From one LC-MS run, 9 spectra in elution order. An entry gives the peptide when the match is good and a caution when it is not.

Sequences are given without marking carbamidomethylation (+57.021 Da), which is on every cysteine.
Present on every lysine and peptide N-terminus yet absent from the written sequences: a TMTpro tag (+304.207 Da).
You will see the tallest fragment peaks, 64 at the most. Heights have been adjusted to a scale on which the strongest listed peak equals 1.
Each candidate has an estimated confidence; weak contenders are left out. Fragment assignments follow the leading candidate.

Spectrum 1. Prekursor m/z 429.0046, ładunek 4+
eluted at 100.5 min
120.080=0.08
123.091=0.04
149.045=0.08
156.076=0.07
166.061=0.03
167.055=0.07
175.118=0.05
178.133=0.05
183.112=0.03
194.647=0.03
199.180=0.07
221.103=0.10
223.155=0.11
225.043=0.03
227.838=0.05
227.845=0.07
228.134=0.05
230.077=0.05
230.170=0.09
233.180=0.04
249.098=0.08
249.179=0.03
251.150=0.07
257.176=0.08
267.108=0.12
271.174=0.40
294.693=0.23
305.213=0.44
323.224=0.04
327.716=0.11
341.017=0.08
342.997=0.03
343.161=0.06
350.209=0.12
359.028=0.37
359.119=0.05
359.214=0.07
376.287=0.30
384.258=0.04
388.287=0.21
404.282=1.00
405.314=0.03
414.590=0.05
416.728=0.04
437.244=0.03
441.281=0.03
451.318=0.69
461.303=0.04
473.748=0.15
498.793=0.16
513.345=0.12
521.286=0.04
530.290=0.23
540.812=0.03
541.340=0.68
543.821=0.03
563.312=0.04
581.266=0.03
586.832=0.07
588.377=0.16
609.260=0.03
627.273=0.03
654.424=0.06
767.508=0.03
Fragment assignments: 223.155 internal-HI-CO, 228.134 internal-LN, 230.077 internal-ND, 249.098 internal-EH-H2O, 251.150 internal-HI, 267.108 internal-EH, 271.174 b2²⁺, 294.693 y2²⁺, 305.213 intact tag, 327.716 b3²⁺, 343.161 internal-LND, 350.209 y3-H2O²⁺, 359.119 internal-NDE, 359.214 y3²⁺, 376.287 a1, 384.258 b4²⁺, 404.282 b1, 416.728 y4²⁺, 437.244 y8³⁺, 441.281 b5²⁺, 451.318 y1, 473.748 y5²⁺, 498.793 b6²⁺, 513.345 a2, 521.286 y6-H2O²⁺, 530.290 y6²⁺, 541.340 b2, 563.312 b7²⁺, 586.832 y7²⁺, 588.377 y2, 654.424 b3, 767.508 b4
Top candidate: VHILNDEHK, probability 99%
Calculated monoisotopic mass: 1711.9866 Da
Precursor error: +1.5 ppm
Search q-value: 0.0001
From protein: Helicase ARIP4 (RAD54L2, Q9Y4B4)

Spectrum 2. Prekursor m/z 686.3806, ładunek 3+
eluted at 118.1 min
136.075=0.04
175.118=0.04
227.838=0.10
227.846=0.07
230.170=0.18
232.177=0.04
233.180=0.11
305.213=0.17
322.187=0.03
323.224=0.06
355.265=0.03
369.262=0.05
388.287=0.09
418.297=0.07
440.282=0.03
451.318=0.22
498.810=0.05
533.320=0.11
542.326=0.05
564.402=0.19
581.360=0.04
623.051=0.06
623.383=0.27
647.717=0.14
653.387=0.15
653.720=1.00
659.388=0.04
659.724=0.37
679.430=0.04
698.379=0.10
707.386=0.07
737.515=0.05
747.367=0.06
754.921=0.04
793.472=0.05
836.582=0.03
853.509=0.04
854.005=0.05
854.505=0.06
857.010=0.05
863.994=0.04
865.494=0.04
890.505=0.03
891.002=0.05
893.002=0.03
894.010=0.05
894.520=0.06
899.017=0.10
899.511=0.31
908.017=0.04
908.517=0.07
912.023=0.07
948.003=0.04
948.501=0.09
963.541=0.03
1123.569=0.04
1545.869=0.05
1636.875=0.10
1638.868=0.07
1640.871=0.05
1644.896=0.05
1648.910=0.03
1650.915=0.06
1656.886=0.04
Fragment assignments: 305.213 intact tag, 369.262 b1²⁺, 451.318 y1, 498.810 b3²⁺, 533.320 b4-H3PO4²⁺, 564.402 y2, 653.720 parent-H3PO4³⁺, 679.430 y3, 698.379 b7-H3PO4²⁺, 737.515 b1, 747.367 b7²⁺, 754.921 b8-H3PO4²⁺, 793.472 y4, 836.582 b2, 894.520 y5, 963.541 y6-H3PO4, 1123.569 y7-H3PO4
Top candidate: KVCS[+79.9663]TNDLK, probability 95%
Calculated monoisotopic mass: 2056.1210 Da
Precursor error: -0.5 ppm
From protein: Poly [ADP-ribose] polymerase 1 (PARP1, P09874)

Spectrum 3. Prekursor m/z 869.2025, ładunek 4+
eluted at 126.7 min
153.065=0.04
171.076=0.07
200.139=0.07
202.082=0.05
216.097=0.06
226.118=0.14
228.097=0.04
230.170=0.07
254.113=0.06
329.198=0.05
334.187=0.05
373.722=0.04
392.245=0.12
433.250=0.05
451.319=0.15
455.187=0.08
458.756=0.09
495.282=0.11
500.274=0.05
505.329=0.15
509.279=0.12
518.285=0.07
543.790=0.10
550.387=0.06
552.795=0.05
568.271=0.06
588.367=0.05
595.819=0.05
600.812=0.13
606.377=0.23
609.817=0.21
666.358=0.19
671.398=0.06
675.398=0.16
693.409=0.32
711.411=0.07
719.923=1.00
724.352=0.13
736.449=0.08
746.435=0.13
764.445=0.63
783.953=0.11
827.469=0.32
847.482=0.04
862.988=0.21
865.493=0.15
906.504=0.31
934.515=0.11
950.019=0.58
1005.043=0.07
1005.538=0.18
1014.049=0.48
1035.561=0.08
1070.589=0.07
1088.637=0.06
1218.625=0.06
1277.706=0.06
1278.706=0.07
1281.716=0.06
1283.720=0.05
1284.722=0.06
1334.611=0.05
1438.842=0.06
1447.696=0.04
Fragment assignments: 202.082 internal-SN, 216.097 internal-QS, 226.118 internal-QP, 392.245 b1, 451.319 y1, 505.329 b2, 550.387 y2, 588.367 b3-H2O, 606.377 b3, 671.398 y9²⁺, 675.398 b4-H2O, 693.409 b4, 711.411 y10-NH3²⁺, 719.923 y10²⁺, 736.449 a5, 746.435 b5-H2O, 764.445 b5, 783.953 y11²⁺, 827.469 y12²⁺, 847.482 b6-H2O, 862.988 y13²⁺, 865.493 b6, 906.504 y14²⁺, 934.515 b7-H3PO4, 950.019 y15²⁺, 1005.043 y16-H2O²⁺, 1005.538 y16-NH3²⁺, 1014.049 y16²⁺, 1035.561 b8-H3PO4, 1070.589 y17²⁺, 1088.637 y7, 1334.611 b10, 1438.842 y10, 1447.696 b11
Top candidate: SLTSATS[+79.9663]TSNIQSSASQPPRPQQGQVK, probability 75%; else SLTSATST[+79.9663]SNIQSSASQPPRPQQGQVK, probability 15%; else SLTSATSTS[+79.9663]NIQSSASQPPRPQQGQVK, probability 5%
From protein: Nucleosome-remodeling factor subunit BPTF (BPTF, Q12830)

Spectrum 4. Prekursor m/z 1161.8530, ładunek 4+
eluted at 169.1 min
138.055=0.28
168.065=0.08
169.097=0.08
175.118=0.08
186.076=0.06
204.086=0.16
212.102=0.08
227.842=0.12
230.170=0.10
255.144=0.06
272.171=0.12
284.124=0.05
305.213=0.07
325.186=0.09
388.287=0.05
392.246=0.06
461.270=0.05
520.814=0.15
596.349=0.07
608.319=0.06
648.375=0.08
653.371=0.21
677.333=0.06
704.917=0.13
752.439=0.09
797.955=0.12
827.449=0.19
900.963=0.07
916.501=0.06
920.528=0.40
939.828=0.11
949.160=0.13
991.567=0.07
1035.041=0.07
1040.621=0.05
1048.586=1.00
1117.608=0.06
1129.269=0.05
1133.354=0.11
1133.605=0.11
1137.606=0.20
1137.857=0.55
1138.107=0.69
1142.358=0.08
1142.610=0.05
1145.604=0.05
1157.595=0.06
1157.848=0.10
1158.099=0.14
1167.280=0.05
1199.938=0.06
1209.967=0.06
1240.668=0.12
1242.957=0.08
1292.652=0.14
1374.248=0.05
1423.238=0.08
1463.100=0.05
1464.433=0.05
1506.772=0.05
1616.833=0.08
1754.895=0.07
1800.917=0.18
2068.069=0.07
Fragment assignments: 169.097 internal-AP, 175.118 y1, 212.102 internal-PN, 255.144 y2-NH3, 272.171 y2, 305.213 intact tag, 325.186 internal-PNL, 392.246 b1, 461.270 b2-H2O, 520.814 b4²⁺, 596.349 y5, 608.319 b3, 648.375 b7²⁺, 653.371 y6, 704.917 b8²⁺, 752.439 y7, 797.955 b9²⁺, 920.528 y9, 949.160 b21³⁺, 991.567 y10, 1040.621 b4, 1048.586 y11, 1145.604 y12-NH3, 1157.595 parent-NH3⁴⁺, 1157.848 parent-NH3⁴⁺+i, 1158.099 parent-NH3⁴⁺+2i, 1240.668 b18-H3PO4²⁺, 1374.248 b21-H3PO4²⁺, 1423.238 b21²⁺, 1506.772 b23-NH3²⁺
Top candidate: SSEKPTGLWSTASSQRVS[+79.9663]PGLPSPNLENGAPAVGPVQPR, probability 40%; else SSEKPTGLWS[+79.9663]TASSQRVSPGLPSPNLENGAPAVGPVQPR, probability 15%; else SSEKPTGLWSTAS[+79.9663]SQRVSPGLPSPNLENGAPAVGPVQPR, probability 15%; else SSEKPTGLWSTASS[+79.9663]QRVSPGLPSPNLENGAPAVGPVQPR, probability 15%

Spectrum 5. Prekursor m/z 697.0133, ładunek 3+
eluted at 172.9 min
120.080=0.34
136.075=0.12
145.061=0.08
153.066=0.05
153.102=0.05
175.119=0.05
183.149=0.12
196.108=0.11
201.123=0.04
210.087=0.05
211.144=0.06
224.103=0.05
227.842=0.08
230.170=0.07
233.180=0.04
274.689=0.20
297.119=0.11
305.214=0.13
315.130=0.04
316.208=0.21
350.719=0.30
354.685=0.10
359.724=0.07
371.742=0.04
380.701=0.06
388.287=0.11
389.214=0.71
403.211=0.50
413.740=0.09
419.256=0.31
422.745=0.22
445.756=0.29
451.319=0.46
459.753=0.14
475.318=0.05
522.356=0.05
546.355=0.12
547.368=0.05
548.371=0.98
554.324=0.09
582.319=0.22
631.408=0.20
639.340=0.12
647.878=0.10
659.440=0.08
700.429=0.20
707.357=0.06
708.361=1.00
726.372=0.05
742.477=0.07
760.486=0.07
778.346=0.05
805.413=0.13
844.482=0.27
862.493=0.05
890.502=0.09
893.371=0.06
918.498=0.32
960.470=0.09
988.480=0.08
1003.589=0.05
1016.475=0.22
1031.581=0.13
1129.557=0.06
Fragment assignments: 136.075 immonium Y, 145.061 internal-SG, 183.149 internal-PL-CO, 201.123 internal-IS, 211.144 internal-PL, 274.689 y2²⁺, 305.214 intact tag, 316.208 y3-H3PO4²⁺, 359.724 y4-H3PO4²⁺, 419.256 b1, 451.319 y1, 548.371 y2, 554.324 a2, 582.319 b2, 631.408 y3-H3PO4, 639.340 b3, 708.361 b4-H3PO4, 805.413 b5-H3PO4, 862.493 y6-H3PO4, 918.498 b6-H3PO4, 960.470 y6, 988.480 a6, 1016.475 b6, 1031.581 b7-H3PO4, 1129.557 b7
Top candidate: NYGS[+79.9663]PLISGST[+79.9663]PK, probability 98%
Calculated monoisotopic mass: 2088.0191 Da
Precursor error: -0.5 ppm
From protein: Mediator of RNA polymerase II transcription subunit 1 (MED1, Q15648)

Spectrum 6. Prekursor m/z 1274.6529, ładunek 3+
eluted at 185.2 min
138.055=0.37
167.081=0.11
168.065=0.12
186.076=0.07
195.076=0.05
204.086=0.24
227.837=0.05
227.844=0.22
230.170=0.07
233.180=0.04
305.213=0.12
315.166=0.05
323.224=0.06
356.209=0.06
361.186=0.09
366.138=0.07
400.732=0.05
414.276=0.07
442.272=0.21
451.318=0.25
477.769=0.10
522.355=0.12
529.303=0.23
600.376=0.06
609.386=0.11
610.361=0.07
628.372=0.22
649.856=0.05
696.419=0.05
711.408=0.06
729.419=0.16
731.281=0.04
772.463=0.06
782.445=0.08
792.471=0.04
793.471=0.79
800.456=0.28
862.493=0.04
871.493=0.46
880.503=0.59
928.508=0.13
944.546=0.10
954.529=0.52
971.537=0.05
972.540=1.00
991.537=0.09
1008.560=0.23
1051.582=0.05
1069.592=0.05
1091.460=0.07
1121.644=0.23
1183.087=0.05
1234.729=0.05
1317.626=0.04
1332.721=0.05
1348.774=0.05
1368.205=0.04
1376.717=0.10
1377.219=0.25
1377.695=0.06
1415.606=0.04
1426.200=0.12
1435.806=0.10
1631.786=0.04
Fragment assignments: 305.213 intact tag, 315.166 internal-LSN, 356.209 b4-H2O²⁺, 400.732 b5²⁺, 414.276 a1, 442.272 b1, 451.318 y1, 477.769 b7-H2O²⁺, 522.355 y2, 529.303 b2, 600.376 a3, 609.386 y3, 610.361 b3-H2O, 628.372 b3, 696.419 y4, 711.408 b4-H2O, 729.419 b4, 772.463 a5, 782.445 b5-H2O, 793.471 y5, 800.456 b5, 862.493 y6-H2O, 871.493 b6, 880.503 y6, 944.546 a7, 954.529 b7-H2O, 972.540 b7, 991.537 y7-NH3, 1008.560 y7, 1051.582 b8-H2O, 1069.592 b8, 1121.644 y8, 1234.729 y9, 1332.721 b11-H3PO4, 1348.774 y10, 1376.717 y25-H3PO4²⁺, 1377.219 y25-H3PO4²⁺+i, 1435.806 y11
Top candidate: HSVTAATPPPS[+79.9663]PTSGESGDLLSNLLQSPSSAK, probability 60%; else HSVTAATPPPSPTSGES[+79.9663]GDLLSNLLQSPSSAK, probability 15%; else HSVTAATPPPSPTS[+79.9663]GESGDLLSNLLQSPSSAK, probability 15%; else HSVTAATPPPSPT[+79.9663]SGESGDLLSNLLQSPSSAK, probability 5%
From protein: Exportin-6 (XPO6, Q96QU8)

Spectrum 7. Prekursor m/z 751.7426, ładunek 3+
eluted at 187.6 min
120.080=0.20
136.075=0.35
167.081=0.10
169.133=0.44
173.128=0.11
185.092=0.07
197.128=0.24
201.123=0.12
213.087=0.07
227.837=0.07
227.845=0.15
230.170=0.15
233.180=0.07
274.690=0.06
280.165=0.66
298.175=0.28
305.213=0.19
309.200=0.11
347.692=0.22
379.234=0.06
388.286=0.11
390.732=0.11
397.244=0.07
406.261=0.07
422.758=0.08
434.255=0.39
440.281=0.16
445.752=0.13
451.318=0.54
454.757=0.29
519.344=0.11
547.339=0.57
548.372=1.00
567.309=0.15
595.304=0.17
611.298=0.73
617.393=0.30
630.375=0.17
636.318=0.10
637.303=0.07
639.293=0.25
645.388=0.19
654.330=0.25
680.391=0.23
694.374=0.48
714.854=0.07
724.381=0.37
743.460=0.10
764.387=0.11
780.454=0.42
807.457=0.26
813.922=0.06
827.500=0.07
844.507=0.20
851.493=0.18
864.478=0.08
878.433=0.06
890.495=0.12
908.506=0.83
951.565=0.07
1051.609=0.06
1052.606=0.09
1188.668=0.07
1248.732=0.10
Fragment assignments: 136.075 immonium Y, 169.133 internal-PV-CO, 173.128 internal-VT-CO, 197.128 internal-PV, 201.123 internal-VT, 274.690 y2²⁺, 280.165 internal-TPV-H2O, 298.175 internal-TPV, 305.213 intact tag, 309.200 y3-H3PO4²⁺, 390.732 y4-H3PO4²⁺, 397.244 internal-PVTV, 406.261 a1, 434.255 b1, 451.318 y1, 519.344 a2, 547.339 b2, 548.372 y2, 617.393 y3-H3PO4, 630.375 b3-CH4SO, 694.374 b3, 743.460 b4-CH4SO, 780.454 y4-H3PO4, 807.457 b4, 844.507 b5-CH4SO, 851.493 y5-H3PO4, 878.433 y4, 890.495 b5-H2O, 908.506 b5, 1051.609 y7-H3PO4
Top candidate: EIM[+15.9949]LTPVTVAYS[+79.9663]PK, probability 99%
Calculated monoisotopic mass: 2252.2025 Da
Precursor error: +1.6 ppm
From protein: M-phase phosphoprotein 9 (MPHOSPH9, Q99550)

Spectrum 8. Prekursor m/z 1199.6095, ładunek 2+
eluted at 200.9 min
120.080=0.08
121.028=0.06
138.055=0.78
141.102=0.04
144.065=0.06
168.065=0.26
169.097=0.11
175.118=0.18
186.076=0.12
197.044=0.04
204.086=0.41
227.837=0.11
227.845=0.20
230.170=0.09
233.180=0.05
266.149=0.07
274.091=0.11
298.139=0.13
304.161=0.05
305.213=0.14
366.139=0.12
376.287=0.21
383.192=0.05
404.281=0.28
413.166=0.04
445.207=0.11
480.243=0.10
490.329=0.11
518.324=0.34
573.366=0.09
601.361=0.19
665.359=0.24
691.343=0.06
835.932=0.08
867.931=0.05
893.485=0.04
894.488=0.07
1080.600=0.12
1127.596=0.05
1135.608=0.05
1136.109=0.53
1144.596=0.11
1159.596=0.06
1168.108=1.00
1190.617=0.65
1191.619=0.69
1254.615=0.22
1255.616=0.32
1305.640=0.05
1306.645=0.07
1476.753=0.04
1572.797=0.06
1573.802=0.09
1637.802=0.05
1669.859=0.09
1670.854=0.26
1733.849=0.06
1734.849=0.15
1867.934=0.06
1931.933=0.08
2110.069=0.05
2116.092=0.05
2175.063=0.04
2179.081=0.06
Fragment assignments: 120.080 immonium F, 175.118 y1, 266.149 internal-PPA, 298.139 internal-PAE, 304.161 y2, 305.213 intact tag, 376.287 a1, 383.192 internal-PAVD, 404.281 b1, 413.166 internal-DPAE, 445.207 internal-PAEF, 480.243 internal-PPAVD, 490.329 a2, 518.324 b2, 601.361 b3-CH4SO, 665.359 b3, 691.343 internal-PAEFFV, 893.485 y7-CH4SO, 1080.600 b8-CH4SO, 1144.596 b8, 1190.617 y10-CH4SO, 1191.619 y10-CH4SO+i, 1254.615 y10, 1255.616 y10+i, 1305.640 y11-CH4SO, 1306.645 y11-CH4SO+i, 1572.797 y14-CH4SO, 1573.802 y14-CH4SO+i, 1669.859 y15-CH4SO, 1733.849 y15
Top candidate: VNM[+15.9949]PPAVDPAEFFVLM[+15.9949]ER, probability 90%
Calculated monoisotopic mass: 2397.2033 Da
Precursor error: +0.5 ppm
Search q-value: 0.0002
From protein: Small ribosomal subunit protein mS26 (MRPS26, Q9BYN8)

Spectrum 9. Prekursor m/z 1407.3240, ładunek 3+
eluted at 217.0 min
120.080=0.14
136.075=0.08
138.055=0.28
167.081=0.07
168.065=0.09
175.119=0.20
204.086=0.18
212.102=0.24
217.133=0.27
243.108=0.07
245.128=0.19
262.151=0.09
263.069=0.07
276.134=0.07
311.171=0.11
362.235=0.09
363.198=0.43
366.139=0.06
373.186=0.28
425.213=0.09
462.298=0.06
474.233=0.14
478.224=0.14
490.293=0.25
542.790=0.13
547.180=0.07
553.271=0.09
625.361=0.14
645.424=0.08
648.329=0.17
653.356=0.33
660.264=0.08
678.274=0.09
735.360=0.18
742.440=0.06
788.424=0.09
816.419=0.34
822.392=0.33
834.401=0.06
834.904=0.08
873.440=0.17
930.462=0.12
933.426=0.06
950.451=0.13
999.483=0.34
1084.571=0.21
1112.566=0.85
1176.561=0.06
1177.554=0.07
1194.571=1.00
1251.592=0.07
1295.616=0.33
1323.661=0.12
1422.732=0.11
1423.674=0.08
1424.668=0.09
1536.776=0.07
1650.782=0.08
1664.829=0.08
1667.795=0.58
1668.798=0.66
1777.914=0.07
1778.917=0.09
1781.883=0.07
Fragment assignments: 120.080 immonium F, 136.075 immonium Y, 175.119 y1, 212.102 internal-PN, 217.133 internal-PF-CO, 243.108 internal-NQ, 245.128 internal-PF, 262.151 y2, 263.069 internal-M[+15.9949]D, 276.134 internal-FQ, 311.171 internal-PNV, 362.235 b1, 363.198 y3, 373.186 internal-PFQ, 425.213 internal-PNVN, 462.298 a2, 474.233 internal-PFQT, 478.224 y4, 490.293 b2, 553.271 internal-PNVNQ, 625.361 a3, 648.329 y6, 653.356 b3, 735.360 y7, 788.424 a4, 816.419 b4, 822.392 y8, 834.401 y15²⁺, 834.904 y15²⁺+i, 873.440 b5, 930.462 b6, 933.426 y9-NH3, 950.451 y9, 999.483 b7-H3PO4, 1112.566 b8-H3PO4, 1176.561 y11-H2O, 1177.554 y11-NH3, 1194.571 y11, 1295.616 y12, 1323.661 b10-H3PO4, 1422.732 b11-H3PO4, 1423.674 y13, 1424.668 y13+i, 1536.776 b12-H3PO4, 1650.782 y15-NH3, 1664.829 b13-H3PO4, 1667.795 y15, 1668.798 y15+i, 1777.914 b14-H3PO4, 1778.917 b14-H3PO4+i
Top candidate: GQYYGGS[+79.9663]LPNVNQIGSGTM[+15.9949]DLPFQTPFQSSGLDTSR, probability 99%
Calculated monoisotopic mass: 4218.9530 Da
Precursor error: -0.7 ppm
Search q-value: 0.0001
From protein: CREB-regulated transcription coactivator 1 (CRTC1, Q6UUV9)

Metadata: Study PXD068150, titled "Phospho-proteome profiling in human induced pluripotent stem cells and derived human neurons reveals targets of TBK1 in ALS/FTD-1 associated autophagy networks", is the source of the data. The biological source of the sample is Homo sapiens. Enzymatic digestion was performed using trypsin. Fragmented using HCD.